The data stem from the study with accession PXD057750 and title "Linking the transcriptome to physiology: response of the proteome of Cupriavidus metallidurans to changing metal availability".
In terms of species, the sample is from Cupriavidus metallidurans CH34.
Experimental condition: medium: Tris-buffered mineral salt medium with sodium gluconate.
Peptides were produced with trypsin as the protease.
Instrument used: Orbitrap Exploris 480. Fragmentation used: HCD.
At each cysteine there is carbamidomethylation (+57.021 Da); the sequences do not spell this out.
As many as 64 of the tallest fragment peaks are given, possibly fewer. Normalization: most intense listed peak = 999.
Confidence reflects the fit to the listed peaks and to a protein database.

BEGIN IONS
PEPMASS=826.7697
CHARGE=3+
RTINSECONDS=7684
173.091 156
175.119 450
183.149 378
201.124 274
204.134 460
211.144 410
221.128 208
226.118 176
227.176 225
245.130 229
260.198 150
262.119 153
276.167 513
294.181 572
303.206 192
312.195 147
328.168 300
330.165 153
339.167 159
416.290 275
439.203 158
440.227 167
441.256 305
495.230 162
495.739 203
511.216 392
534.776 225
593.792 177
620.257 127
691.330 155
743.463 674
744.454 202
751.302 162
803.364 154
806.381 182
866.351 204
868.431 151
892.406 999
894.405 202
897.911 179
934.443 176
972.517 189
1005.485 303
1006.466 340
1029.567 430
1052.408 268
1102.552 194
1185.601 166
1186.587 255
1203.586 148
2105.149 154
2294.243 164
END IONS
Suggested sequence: YDGEKDLAPITFVGTQPMVLVGK (90%)
PTMs: none
Mass error: -0.1 ppm
Matched intensity: 35%
Cleavages seen: 9 of 22
Protein match: Extra-cytoplasmic Solute Receptor (bug, Q1LHA0)
Position in protein: 142-164
Protein's organism: Cupriavidus metallidurans
Measured neutral mass: 2477.287 Da
Residues the ladder does not order: Y1-A8, F12-V13, G14-Q16, P17-V19, G22-K23
Fragment assignments: 204.134 -> y2 | 303.206 -> y3 | 328.168 -> PMV internal | 416.290 -> y4 | 441.256 -> PMVL internal | 495.230 -> b9(2+) | 593.792 -> b11-NH3(2+) | 743.463 -> y7 | 803.364 -> b7-H2O | 868.431 -> b16(2+) | 892.406 -> b8 | 1029.567 -> y10 | 1102.552 -> b10 | 1185.601 -> b11-H2O | 1203.586 -> b11